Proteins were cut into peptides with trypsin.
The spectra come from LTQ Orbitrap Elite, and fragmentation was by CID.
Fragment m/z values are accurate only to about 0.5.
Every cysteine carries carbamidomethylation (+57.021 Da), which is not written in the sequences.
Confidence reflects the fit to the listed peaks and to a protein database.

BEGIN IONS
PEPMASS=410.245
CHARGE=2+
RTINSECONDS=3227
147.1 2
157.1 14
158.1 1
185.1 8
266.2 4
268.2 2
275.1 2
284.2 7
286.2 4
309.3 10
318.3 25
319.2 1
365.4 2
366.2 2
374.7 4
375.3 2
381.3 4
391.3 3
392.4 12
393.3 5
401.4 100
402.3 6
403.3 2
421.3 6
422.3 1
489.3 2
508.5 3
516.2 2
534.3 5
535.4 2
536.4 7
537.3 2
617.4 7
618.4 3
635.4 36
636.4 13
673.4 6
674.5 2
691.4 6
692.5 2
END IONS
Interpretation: AITLHHK
Match confidence: 99%
Theoretical neutral mass: 818.4763 Da
Intensity explained: 81%
Precursor neutral mass: 818.475 Da
Order not fixed by the main ion series: A1-I2
Peak assignments: 157.1 [a2], 185.1 [b2], 266.2 [y2-H2O], 268.2 [b3-H2O], 284.2 [y2], 286.2 [b3], 309.3 [y5-H2O++], 318.3 [y5++], 381.3 [b4-H2O], 401.4 [p-H2O++], 421.3 [y3], 422.3 [y3 13C], 534.3 [y4], 535.4 [y4 13C], 536.4 [b5], 537.3 [b5 13C], 617.4 [y5-H2O], 635.4 [y5], 636.4 [y5 13C], 673.4 [b6], 674.5 [b6 13C]